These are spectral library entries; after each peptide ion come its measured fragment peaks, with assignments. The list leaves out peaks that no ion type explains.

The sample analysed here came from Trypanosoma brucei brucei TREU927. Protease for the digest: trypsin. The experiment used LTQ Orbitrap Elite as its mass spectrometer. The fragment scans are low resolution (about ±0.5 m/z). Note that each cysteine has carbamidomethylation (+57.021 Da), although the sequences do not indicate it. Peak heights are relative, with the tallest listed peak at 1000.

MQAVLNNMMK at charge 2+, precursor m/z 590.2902
243.08,78 <b2-NH3>
260.05,392 <b2>
278.13,35 <y2>
314.11,21 <b3-NH3>
331.10,304 <b3>
402.21,117 <a4>
409.25,31 <y3>
430.19,197 <b4>
431.26,20 <b4 isotope>
523.26,63 <y4>
524.85,110 <y9^2+>
543.37,76 <b5>
581.62,117 <parent-H2O^2+>
637.28,192 <y5>
638.32,51 <y5 isotope>
750.38,521 <y6>
751.39,129 <y6 isotope>
754.27,33 <b7-NH3>
849.50,261 <y7>
850.55,74 <y7 isotope>
903.53,25 <y8-NH3>
920.50,1000 <y8>
921.49,249 <y8 isotope>
1016.43,30 <b9-NH3>
1031.54,23 <y9-NH3>
1033.56,40 <b9>
1034.54,22 <b9 isotope>
1048.52,33 <y9>
Probability correct: 99%

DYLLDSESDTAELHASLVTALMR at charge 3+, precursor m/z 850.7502
251.16,174 <a2>
279.03,145 <b2>
392.20,232 <b3>
505.23,105 <b4>
671.16,75 <y12^2+>
690.42,85 <y6>
706.74,73 <y13^2+>
757.02,120 <y14^2+>
758.11,214 <y21^3+>
814.56,157 <y15^2+>
858.27,122 <y16^2+>
890.69,106 <y8>
922.77,119 <y17^2+>
923.50,113 <b8>
965.93,317 <y18^2+>
1023.86,1000 <y19^2+>
1080.26,655 <y20^2+>
1136.81,170 <y21^2+>
Probability correct: 99%

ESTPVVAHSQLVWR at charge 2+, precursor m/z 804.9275
361.23,104 <y2>
397.26,37 <b4-H2O>
460.35,58 <y3>
461.41,22 <y3 isotope>
496.29,174 <b5-H2O>
498.97,26 <y8^2+>
548.45,101 <y9^2+>
573.35,47 <y4>
595.39,93 <b6-H2O>
597.97,22 <y10^2+>
646.62,1000 <y11^2+>
666.30,68 <b7-H2O>
688.09,229 <y12-H2O^2+>
697.19,193 <y12^2+>
701.52,125 <y5>
702.52,30 <y5 isotope>
740.70,96 <y13^2+>
796.17,553 <parent-H2O^2+>
821.67,39 <b8>
925.63,515 <y7>
926.67,244 <y7 isotope>
996.70,559 <y8>
997.74,255 <y8 isotope>
1018.74,24 <b10-H2O>
1095.72,208 <y9>
1096.71,122 <y9 isotope>
1131.67,28 <b11-H2O>
1194.85,48 <y10>
1195.92,23 <y10 isotope>
1230.78,51 <b12-H2O>
1248.84,40 <b12>
1291.95,101 <y11>
1292.92,55 <y11 isotope>
1416.93,24 <b13-H2O>
1417.97,22 <b13-H2O isotope>
1434.90,28 <b13>
Probability correct: 99%

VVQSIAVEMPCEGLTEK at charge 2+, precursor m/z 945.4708
327.23,59 <b3>
509.28,79 <b5-H2O>
581.36,92 <b6-NH3>
598.42,95 <b6>
680.51,91 <b7-NH3>
697.49,92 <b7>
808.55,102 <b8-H2O>
826.46,171 <b8>
827.51,51 <b8 isotope>
846.75,93 <y15^2+>
933.49,1000 <y8>
934.51,301 <y8 isotope>
957.56,46 <b9>
1064.56,653 <y9>
1065.53,414 <y9 isotope>
1175.61,62 <y10-H2O>
1193.59,508 <y10>
1194.68,184 <y10 isotope>
1292.71,159 <y11>
1293.68,144 <y11 isotope>
1345.62,58 <y12-H2O>
1363.79,303 <y12>
1364.72,229 <y12 isotope>
1372.78,47 <a13>
1513.81,59 <b14>
1514.75,58 <b14 isotope>
Probability correct: 99%